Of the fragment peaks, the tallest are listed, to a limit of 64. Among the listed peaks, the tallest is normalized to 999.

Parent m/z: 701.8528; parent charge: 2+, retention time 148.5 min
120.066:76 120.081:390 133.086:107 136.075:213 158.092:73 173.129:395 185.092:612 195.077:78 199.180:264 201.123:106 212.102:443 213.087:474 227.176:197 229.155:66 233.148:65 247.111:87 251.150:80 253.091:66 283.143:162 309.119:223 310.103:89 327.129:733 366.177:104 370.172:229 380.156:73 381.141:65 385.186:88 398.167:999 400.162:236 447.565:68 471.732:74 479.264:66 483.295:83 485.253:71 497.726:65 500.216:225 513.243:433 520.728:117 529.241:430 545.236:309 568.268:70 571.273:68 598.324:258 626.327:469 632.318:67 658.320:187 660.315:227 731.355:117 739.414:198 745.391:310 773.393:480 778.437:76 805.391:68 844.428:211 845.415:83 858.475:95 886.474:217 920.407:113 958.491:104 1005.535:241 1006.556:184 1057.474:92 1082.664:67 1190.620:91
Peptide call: DPNAFLFDHLLT, probability 99%
Modified residues: none
Chemical formula: C66H95N15O19
From protein: Eukaryotic translation initiation factor 3 subunit M (EIF3M, Q7L2H7)
Protein positions: 214-225
Taxon: Homo sapiens
Measured neutral mass: 1401.691 Da
Order not shown by the fragments: D1-P2
Peaks accounted for:
120.066 76 y(1)
120.081 390 immonium F
133.086 107 none
136.075 213 none
158.092 73 none
173.129 395 none
185.092 612 a(2)
195.077 78 b(2)-H2O
199.180 264 internal LL-CO
201.123 106 none
212.102 443 internal PN
213.087 474 b(2)
227.176 197 internal LL
229.155 66 none
233.148 65 y(2)
247.111 87 none
251.150 80 internal HL
253.091 66 internal DH
283.143 162 internal PNA
309.119 223 b(3)-H2O
310.103 89 b(3)-NH3
327.129 733 b(3)
366.177 104 internal DHL
370.172 229 a(4)
380.156 73 b(4)-H2O
381.141 65 b(4)-NH3
385.186 88 none
398.167 999 b(4)
400.162 236 internal FDH
447.565 68 none
471.732 74 none
479.264 66 internal AFLF
483.295 83 y(4)
485.253 71 none
497.726 65 none
500.216 225 none
513.243 433 internal LFDH
520.728 117 b(9)-NH3 2+
529.241 430 b(9) 2+
545.236 309 b(5)
568.268 70 none
571.273 68 none
598.324 258 y(5)
626.327 469 none
632.318 67 none
658.320 187 b(6)
660.315 227 none
731.355 117 none
739.414 198 none
745.391 310 y(6)
773.393 480 none
778.437 76 none
805.391 68 b(7)
844.428 211 none
845.415 83 none
858.475 95 y(7)
886.474 217 none
920.407 113 b(8)
958.491 104 none
1005.535 241 y(8)
1006.556 184 none
1057.474 92 b(9)
1082.664 67 none
1190.620 91 y(10)

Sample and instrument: Sample source (organism): Homo sapiens. Conditions of this sample: material: cells. Method used for fragmentation: HCD.